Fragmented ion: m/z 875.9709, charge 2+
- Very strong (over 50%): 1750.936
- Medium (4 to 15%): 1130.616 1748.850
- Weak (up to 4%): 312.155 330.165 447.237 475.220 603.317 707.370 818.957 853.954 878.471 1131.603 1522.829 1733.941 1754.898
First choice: DLTYKPGVGLVSSTGTR
Reliability: 0.90
PTMs: none; Molecular formula: C76H127N21O26; Monoisotopic mass: 1749.9261 Da; Explained intensity: 87%; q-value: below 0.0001; Source protein: Uncharacterized protein (CCNA_00585, A0A0H3C788); Residues: 231-247; Species: Caulobacter vibrioides
Fragment annotation: b3-H2O at 312.16 | b3 at 330.17 | b4-H2O at 475.22 | b5-H2O at 603.32 | y7 at 707.37 | y12 at 1130.62 | y15 at 1522.83 | precursor at 1750.94

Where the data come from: Sample from Caulobacter vibrioides NA1000. Conditions of this sample: strain: NA1000; material: whole cells. Protein cleavage by trypsin. The instrument used was timsTOF Pro.